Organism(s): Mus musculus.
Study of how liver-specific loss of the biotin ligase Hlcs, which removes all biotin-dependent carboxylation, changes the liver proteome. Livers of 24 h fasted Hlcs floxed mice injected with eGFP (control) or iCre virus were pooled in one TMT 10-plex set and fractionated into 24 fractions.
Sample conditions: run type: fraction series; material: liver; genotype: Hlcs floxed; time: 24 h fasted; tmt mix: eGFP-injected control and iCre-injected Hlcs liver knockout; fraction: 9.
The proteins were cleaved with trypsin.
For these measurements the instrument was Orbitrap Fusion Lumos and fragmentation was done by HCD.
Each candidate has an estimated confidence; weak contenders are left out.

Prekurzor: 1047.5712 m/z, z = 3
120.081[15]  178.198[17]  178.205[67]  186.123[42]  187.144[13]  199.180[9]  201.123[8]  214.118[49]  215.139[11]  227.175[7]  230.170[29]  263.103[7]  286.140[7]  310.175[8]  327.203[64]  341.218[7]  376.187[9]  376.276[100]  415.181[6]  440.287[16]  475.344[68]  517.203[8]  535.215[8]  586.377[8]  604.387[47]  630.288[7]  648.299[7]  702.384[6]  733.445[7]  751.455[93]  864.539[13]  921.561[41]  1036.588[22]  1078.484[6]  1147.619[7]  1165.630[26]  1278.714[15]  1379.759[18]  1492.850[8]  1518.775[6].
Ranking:
* NVLIFDLGGGTFDVSILTIEDGIFEVK(+229.16)	99%
Mods: a TMT 6/10/11-plex tag on K27 | Formula: C143[13C]4H231N30[15N]O44 | Precursor mass error: +0.7 ppm | Matched intensity: 85% | Bonds covered: 15 of 26 | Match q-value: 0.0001 | Measured neutral mass: 3139.692 Da | Stretches of unproven order: N1-V2, F5-D6, L7-I16
Interpreted peaks:
376.276,y1
751.455,y4
475.344,y2
327.203,b3
214.118,b2
604.387,y3
186.123,a2
921.561,y6
230.170,intact tag
1165.630,y8
1036.588,y7
1379.759,y10
440.287,b4
120.081,immonium F
1278.714,y9
187.144,internal-LT-CO
864.539,y5
215.139,internal-LT
376.187,internal-IFD
199.180,internal-LI-CO
201.123,internal-SI
586.377,y3-H2O
1492.850,y11
310.175,b3-NH3
1147.619,y8-H2O
733.445,y4-H2O
263.103,internal-FD
227.175,internal-LI
286.140,internal-DLG
702.384,b6
415.181,internal-IEDG